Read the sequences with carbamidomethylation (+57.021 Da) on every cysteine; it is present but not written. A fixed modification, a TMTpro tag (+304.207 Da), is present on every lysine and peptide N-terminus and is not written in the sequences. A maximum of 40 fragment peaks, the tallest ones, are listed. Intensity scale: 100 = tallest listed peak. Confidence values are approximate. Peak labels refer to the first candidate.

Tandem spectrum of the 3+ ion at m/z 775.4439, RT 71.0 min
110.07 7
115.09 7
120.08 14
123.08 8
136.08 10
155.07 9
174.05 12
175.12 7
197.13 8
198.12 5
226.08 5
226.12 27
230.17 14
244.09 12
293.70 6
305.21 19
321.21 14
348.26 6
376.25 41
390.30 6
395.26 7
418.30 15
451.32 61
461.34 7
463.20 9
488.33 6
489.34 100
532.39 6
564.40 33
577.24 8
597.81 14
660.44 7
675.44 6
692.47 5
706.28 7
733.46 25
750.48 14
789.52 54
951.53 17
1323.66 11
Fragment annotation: 451.32 [y1]; 564.40 [y2]; 692.47 [y3]; 789.52 [y4]; 395.26 [y4++]; 376.25 [b1]; 489.34 [b2]; 733.46 [b4]; 951.53 [b5]; 1323.66 [b8]; 675.44 [y3-NH3]; 348.26 [a1]; 461.34 [a2]; 197.13 [int. VP]; 198.12 [int. PQ-CO]; 226.08 [int. NE-H2O]; 226.12 [int. PQ]; 244.09 [int. NE]; 463.20 [int. PFW[+31.9898]]; 577.24 [int. PFW[+31.9898]N]; 706.28 [int. PFW[+31.9898]NE]; 120.08 [imm(F)]; 305.21 [cleaved tag]
Rank 1: ALPFW[+31.9898]NEEIVPQIK
Assignment confidence: 90%
Mods: dioxidation on W5
Formula: C97[13C]14H172N20[15N]4O29
Error: +1.1 ppm
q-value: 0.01
Stretches of unproven order: P3-F4, N6-E8, I9-V10

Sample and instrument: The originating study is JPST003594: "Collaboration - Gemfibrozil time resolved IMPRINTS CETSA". The biological source of the sample is Homo sapiens. PC3 cells treated with gemfibrozil or DMSO, heat-challenged at several temperatures, soluble proteins digested, TMT16 labelled and pooled per temperature, fractionated offline, analysed on a Q Exactive. Recorded for this sample: strain: PC3; fraction: 18. The digesting enzyme was trypsin. The spectra come from Q Exactive, and fragmentation was by HCD.